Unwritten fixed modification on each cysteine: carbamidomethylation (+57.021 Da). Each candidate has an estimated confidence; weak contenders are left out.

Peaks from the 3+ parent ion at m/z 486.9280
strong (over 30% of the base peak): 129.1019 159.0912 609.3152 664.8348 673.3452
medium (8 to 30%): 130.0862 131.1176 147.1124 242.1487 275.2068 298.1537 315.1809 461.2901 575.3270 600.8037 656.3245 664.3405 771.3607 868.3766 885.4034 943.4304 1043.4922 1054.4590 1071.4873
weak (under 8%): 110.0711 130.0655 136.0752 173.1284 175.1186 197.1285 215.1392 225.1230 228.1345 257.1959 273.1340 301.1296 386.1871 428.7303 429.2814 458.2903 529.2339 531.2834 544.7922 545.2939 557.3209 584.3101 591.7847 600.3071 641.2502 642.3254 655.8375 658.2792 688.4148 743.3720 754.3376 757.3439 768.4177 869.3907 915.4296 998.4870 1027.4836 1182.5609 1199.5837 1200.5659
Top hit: IQERDELNWKK
Estimated probability: 99%
Molecular formula: C64H103N19O20
Mass error: -0.3 ppm
Intensity explained: 68%
Bond coverage: 9 of 10
Protein match: Alpha-2-macroglobulin receptor-associated protein (Lrpap1, P55302)
Organism: Mus musculus
Precursor neutral mass: 1457.762 Da
Assigned peaks: 147.1124 = y1+, 275.2068 = y2+, 461.2901 = y3+, 575.3270 = y4+, 688.4148 = y5+, 544.7922 = y8++, 609.3152 = y9++, 673.3452 = y10++, 242.1487 = b2+, 642.3254 = b5+, 771.3607 = b6+, 386.1871 = b6++, 998.4870 = b8+, 129.1019 = y1-H2O+, 130.0862 = y1-NH3+, 257.1959 = y2-H2O+, 557.3209 = y4-H2O+, 600.3071 = y9-H2O++, 600.8037 = y9-NH3++, 664.3405 = y10-H2O++, 664.8348 = y10-NH3++, 225.1230 = b2-NH3+, 754.3376 = b6-NH3+, 228.1345 = int. LN, 273.1340 = int. NW-CO, 301.1296 = int. NW, 315.1809 = int. WK, 529.2339 = int. QERD, 159.0912 = W immonium, 545.2939 = y8++ iso1

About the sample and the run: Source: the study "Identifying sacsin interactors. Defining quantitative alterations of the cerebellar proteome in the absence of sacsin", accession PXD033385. Species listed for the study: Homo sapiens and Mus musculus. Sample conditions: strain: C57BL/6; material: cerebellum; genotype: wild type; extract: whole tissue lysate (8 M urea); method: Orbitrap Exploris 480. The enzyme used for digestion was trypsin. These are HCD spectra.